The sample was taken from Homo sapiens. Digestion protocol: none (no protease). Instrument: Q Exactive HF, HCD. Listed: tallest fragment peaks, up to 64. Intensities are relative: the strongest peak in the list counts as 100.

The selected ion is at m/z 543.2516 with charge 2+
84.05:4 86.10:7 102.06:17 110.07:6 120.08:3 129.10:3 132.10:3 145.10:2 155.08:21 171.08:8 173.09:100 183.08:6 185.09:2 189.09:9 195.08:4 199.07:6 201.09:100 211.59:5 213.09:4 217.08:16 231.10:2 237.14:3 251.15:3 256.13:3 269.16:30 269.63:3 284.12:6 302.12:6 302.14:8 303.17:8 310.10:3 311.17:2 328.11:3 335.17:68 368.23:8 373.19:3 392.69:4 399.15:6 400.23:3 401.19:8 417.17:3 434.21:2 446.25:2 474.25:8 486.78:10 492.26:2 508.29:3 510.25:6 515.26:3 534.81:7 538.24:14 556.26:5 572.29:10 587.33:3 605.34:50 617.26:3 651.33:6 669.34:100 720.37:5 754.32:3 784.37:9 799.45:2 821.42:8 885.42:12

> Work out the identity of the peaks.
132.10 y(1) +L, 269.16 y(2) +H, 368.23 y(3) +V, 515.26 y(4) +M[+15.9949], 572.29 y(5) +G, 669.34 y(6) +P, 335.17 y(6)^2, 784.37 y(7) +D, 392.69 y(7)^2, 885.42 y(8) +T, 201.09 b(2) +AE, 302.14 b(3) +T, 417.17 b(4) +D, 251.15 y(2)-H2O, 508.29 y(5)-CH4SO, 605.34 y(6)-CH4SO, 303.17 y(6)-CH4SO^2, 720.37 y(7)-CH4SO, 821.42 y(8)-CH4SO, 434.21 y(8)-H2O^2, 183.08 b(2)-H2O, 284.12 b(3)-H2O, 399.15 b(4)-H2O, 173.09 a(2), 155.08 int. PG, 185.09 int. DP-CO, 189.09 int. TD-CO, 199.07 int. TD-H2O, 213.09 int. DP, 217.08 int. TD, 231.10 int. ET, 237.14 int. VH, 302.12 int. PGM[+15.9949], 401.19 int. PGM[+15.9949]V, 538.24 int. PGM[+15.9949]VH, 84.05 immonium E-H2O, 86.10 immonium L/I, 102.06 immonium E, 110.07 immonium H

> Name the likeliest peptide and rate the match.
AETDPGM[+15.9949]VHL
Chance of being right: 99%

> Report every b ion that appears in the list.
b2, b3 and b4.

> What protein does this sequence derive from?
CCR4-NOT transcription complex subunit 2 (CNOT2, Q9NZN8), residues 367 to 376.

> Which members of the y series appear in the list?
y1, y2, y3, y4, y5, y6, y7 and y8.